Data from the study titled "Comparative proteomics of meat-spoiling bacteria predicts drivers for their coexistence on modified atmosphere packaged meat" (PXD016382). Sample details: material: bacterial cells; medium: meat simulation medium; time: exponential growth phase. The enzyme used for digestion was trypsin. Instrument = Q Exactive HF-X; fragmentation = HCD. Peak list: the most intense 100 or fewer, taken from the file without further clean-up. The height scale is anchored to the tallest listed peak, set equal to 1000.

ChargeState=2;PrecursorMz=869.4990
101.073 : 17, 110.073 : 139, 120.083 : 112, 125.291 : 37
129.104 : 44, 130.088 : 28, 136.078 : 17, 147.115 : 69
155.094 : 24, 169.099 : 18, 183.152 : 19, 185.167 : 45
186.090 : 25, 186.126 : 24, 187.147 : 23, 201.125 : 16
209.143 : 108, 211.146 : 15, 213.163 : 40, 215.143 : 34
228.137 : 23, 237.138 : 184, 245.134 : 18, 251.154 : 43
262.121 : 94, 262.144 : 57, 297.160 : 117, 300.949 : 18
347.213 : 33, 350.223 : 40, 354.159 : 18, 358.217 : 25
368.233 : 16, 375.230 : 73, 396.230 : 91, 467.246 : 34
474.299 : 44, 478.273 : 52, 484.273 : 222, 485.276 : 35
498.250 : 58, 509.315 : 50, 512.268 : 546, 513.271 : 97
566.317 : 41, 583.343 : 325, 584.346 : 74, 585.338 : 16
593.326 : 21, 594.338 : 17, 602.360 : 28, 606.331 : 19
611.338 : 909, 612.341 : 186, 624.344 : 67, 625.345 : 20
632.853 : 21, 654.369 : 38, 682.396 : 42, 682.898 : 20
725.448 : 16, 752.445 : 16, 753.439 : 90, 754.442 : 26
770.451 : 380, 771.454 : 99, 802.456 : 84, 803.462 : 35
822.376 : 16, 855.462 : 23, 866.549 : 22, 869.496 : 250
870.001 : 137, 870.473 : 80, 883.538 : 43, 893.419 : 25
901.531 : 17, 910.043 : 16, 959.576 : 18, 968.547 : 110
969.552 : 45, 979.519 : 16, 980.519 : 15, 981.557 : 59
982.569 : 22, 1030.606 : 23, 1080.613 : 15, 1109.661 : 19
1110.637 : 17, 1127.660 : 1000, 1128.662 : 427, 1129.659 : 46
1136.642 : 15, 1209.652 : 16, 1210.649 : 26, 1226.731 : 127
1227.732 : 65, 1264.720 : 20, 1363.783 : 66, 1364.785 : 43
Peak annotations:
ion	m/z
y1 +K	147.115
y2 +D	262.144
y3 +L	375.230
y4 +V	474.299
y5 +Q	602.360
y7 +PA	770.451
y8 +I	883.538
y9 +F	1030.606
y10 +P	1127.660
y11 +V	1226.731
y12 +H	1363.783
y12²⁺	682.396
b3 +GGF	262.121
b5 +IH	512.268
b6 +V	611.338
b8 +PF	855.462
b9 +I	968.547
b11 +PA	1136.642
b12²⁺ +Q	632.853
y1-H2O	129.104
y1-NH3	130.088
y5-NH3	585.338
y7-H2O	752.445
y10-H2O	1109.661
y10-NH3	1110.637
b6-H2O	593.326
b12-NH3²⁺	624.344
a5	484.273
a6	583.343
parent²⁺	869.496
int. PA	169.099
int. IP-CO	183.152
int. VL-CO	185.167
int. HV-CO	209.143
int. IP	211.146
int. VL	213.163
int. QV	228.137
int. HV	237.138
int. IH	251.154
int. PAQ	297.160
int. IHV	350.223
int. PFI	358.217
int. PAQV	396.230
int. PAQVL	509.315
int. PFIPAQ	654.369
Q immonium	101.073
H immonium	110.073
F immonium	120.083
a5+i	485.276
b5+i	513.271
a6+i	584.346
b6+i	612.341
y12²⁺+i	682.898
y7+i	771.454
parent²⁺+i	870.001
b9+i	969.552
y10+i	1128.662
y10+2i	1129.659
y11+i	1227.732
y12+i	1364.785
Proposed peptide: GGFIHVPFIPAQVLDK (prob. 0.99)
Mods: none | Calculated mass: 1736.9614 Da | Precursor error: +12.7 ppm | Bonds covered: 12 of 15 | Stretches of unproven order: G1-F3, P10-A11